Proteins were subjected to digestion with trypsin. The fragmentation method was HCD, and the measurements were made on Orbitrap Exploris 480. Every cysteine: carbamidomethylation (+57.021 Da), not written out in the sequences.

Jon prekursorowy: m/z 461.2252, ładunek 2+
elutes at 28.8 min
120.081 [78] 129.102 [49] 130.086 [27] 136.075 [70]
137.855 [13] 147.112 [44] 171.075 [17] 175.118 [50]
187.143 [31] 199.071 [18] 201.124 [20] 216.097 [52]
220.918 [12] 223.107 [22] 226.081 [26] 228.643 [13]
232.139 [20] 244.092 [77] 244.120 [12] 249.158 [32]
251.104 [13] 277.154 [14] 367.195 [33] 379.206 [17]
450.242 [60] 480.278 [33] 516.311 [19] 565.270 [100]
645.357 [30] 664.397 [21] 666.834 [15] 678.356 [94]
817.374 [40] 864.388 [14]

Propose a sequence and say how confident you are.
NELDAFGR
Assignment confidence: very strong, 99%

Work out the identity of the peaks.
120.081 is imm(F); 175.118 is y1; 216.097 is a2; 226.081 is b2-18; 232.139 is y2; 244.092 is b2; 379.206 is y3; 450.242 is y4; 565.270 is y5; 678.356 is y6